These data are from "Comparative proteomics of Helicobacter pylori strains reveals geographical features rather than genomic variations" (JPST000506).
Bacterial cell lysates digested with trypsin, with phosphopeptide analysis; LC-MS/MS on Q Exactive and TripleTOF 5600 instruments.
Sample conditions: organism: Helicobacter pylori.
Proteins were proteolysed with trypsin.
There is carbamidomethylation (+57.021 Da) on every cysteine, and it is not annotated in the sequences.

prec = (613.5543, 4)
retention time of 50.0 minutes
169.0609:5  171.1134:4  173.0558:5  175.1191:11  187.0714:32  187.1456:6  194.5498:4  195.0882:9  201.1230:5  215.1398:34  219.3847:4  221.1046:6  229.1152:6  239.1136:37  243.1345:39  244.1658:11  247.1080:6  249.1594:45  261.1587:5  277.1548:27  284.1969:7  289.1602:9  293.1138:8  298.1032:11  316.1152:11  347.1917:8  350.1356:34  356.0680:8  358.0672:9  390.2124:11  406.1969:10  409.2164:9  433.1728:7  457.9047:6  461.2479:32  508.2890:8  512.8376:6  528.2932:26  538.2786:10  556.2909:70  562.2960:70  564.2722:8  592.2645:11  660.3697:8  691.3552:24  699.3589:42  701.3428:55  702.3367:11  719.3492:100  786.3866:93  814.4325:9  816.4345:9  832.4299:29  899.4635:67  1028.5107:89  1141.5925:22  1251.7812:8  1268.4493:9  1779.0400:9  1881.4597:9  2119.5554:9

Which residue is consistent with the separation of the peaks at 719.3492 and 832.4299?
The observed gap, 113.0807, agrees with the residue mass of leucine or isoleucine (L/I), 113.0841.

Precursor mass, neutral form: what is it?
Computed: 2450.188 Da. Method: (m/z − 1.00728) × 4.

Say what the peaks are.
175.12: y1, 289.16: y2, 390.21: y3, 461.25: y4, 562.30: y5, 699.36: y6, 786.39: y7, 899.46: y8, 1028.51: y9, 1141.59: y10, 239.11: b2, 409.22: b4, 556.29: b5, 719.35: b6, 832.43: b7, 221.10: b2-H2O, 538.28: b5-H2O, 701.34: b6-H2O, 814.43: b7-H2O, 528.29: a5, 691.36: a6, 169.06: int EG-H2O, 171.11: int IG, 187.07: int EG, 187.15: int TI-CO, 201.12: int LS, 215.14: int TI, 243.13: int LE, 249.16: int YL-CO, 277.15: int YL, 293.11: int EY, 298.10: int EGE-H2O, 316.12: int EGE, 350.14: int GEY, 406.20: int YLE

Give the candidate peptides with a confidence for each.
HTIGFYLEGEYIELSHTATNR
P(correct): 0.99

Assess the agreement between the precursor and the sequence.
Expected m/z 613.5539; deviation +0.6 ppm.